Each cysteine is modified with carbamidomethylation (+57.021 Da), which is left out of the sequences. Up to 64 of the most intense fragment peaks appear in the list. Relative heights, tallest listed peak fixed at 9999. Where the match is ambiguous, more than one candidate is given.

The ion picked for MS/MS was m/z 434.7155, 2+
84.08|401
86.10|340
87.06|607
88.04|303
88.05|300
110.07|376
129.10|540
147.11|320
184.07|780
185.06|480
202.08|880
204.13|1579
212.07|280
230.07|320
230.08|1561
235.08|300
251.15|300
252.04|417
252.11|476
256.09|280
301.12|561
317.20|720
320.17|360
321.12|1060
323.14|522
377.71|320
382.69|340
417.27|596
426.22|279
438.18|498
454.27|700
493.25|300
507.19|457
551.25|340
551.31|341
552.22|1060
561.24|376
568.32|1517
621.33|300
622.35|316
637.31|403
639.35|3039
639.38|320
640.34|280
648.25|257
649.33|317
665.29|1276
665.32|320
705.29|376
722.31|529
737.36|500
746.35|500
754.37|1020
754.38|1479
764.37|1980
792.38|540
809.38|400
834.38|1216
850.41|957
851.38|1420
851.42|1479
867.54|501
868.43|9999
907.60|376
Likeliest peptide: NDANHIGK
Estimated probability: 0.99
Other possibilities: none
Molecular formula: C35H57N13O13 | Theoretical neutral mass: 867.4199 Da | Matched intensity: 32% | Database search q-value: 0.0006 | Protein match: Small ribosomal subunit protein bS1 (rpsA, P56008) | Location: 155-162 | Species: Helicobacter pylori | Precursor neutral mass: 867.416 Da | Residues whose order the peaks leave open: none
Explained peaks:
- 86.10: Imm-L/I
- 147.11: y1
- 202.08: a2
- 204.13: y2
- 212.07: b2-H2O
- 230.08: b2
- 301.12: b3
- 323.14: ANH internal
- 454.27: y4
- 552.22: b5
- 568.32: y5
- 639.35: y6
- 665.29: b6
- 705.29: b7-NH3
- 722.31: b7
- 737.36: y7-NH3
- 754.38: y7

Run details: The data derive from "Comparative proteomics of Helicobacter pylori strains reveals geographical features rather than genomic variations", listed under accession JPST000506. Recorded for this sample: organism: Helicobacter pylori. Digested with trypsin.